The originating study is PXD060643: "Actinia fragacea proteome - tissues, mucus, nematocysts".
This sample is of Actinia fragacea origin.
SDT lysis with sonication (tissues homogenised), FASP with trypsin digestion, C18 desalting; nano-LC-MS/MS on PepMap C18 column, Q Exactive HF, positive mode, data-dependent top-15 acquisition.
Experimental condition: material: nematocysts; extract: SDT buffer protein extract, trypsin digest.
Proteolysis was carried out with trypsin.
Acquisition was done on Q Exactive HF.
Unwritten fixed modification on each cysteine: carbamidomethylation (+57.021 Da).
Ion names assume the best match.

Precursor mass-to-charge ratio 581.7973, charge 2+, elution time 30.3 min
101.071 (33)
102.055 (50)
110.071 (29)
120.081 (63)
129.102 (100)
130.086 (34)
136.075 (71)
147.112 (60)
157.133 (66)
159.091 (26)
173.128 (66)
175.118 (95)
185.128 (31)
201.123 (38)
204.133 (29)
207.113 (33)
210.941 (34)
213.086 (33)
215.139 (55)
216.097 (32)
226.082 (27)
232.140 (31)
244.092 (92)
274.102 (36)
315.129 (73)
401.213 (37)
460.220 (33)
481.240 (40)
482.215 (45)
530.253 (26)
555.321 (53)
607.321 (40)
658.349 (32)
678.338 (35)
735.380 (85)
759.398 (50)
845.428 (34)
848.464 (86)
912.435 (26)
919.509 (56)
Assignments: 101.07 imm Q, 102.06 imm E, 175.12 y1, 216.10 a2, 226.08 b2-H2O, 244.09 b2, 315.13 b3, 607.32 y5, 735.38 y6, 848.46 y7, 919.51 y8
Best match: NEAIQMTTVR
Est. probability: 99%
Modifications: none
Elemental formula: C47H83N15O17S
From protein: BAI1-associated protein 3-like isoform X1 (LOC116302431, A0A6P8ILT3)